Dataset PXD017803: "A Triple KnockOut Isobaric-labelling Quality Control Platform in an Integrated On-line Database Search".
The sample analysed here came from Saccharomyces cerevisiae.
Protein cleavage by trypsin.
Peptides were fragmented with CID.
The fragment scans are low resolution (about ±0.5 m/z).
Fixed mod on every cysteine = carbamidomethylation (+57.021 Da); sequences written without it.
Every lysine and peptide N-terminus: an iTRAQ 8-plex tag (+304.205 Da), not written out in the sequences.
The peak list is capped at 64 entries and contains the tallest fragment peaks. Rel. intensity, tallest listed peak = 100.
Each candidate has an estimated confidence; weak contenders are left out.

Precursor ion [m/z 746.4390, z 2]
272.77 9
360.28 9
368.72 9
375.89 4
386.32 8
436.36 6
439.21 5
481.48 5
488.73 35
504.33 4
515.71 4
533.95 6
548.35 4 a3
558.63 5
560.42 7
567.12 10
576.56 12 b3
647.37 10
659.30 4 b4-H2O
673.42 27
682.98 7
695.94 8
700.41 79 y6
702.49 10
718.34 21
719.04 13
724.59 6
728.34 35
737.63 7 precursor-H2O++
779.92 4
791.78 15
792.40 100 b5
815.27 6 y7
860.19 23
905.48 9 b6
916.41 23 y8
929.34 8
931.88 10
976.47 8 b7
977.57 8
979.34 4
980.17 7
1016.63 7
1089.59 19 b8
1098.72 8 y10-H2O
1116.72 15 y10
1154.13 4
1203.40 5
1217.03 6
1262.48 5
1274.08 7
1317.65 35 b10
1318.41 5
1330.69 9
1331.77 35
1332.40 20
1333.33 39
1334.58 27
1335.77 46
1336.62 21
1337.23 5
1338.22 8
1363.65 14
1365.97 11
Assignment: ATVTDIAIIDR
Match confidence: confident
Alternatives: -
Modified residues: only the fixed ones
Formula: C58[13C]7H114N17[15N]O21
Theoretical neutral mass: 1490.8611 Da
Precursor error: +1.6 ppm
Source protein: 26S proteasome regulatory subunit RPN14 (RPN14, P53196)
Residues: 179-189